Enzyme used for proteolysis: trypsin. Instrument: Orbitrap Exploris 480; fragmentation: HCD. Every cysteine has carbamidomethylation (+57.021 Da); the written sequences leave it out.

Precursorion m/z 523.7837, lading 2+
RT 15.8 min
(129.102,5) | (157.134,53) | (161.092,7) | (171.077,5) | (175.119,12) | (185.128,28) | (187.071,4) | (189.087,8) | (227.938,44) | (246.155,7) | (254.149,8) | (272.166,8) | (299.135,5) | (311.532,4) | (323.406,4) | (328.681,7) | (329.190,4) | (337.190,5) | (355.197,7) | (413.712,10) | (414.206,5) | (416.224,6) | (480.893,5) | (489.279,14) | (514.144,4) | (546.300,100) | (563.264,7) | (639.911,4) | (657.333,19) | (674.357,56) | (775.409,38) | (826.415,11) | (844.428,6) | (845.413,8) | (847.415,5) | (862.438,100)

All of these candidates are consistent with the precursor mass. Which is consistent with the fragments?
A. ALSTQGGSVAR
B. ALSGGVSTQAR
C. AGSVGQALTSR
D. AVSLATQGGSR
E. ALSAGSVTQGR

A
Series b and y, matched ions: 8 for A, 5 for B, 1 for C, 1 for D and 4 for E.

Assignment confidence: 0.99
Interpreted peaks: 175.119 is y1, 246.155 is y2, 489.279 is y5, 546.300 is y6, 674.357 is y7, 775.409 is y8, 862.438 is y9, 185.128 is b2, 657.333 is y7-NH3, 328.681 is y7-H2O++, 844.428 is y9-H2O, 845.413 is y9-NH3, 254.149 is b3-H2O, 355.197 is b4-H2O, 157.134 is a2, 161.092 is int. ST-CO, 171.077 is int. ST-H2O, 189.087 is int. ST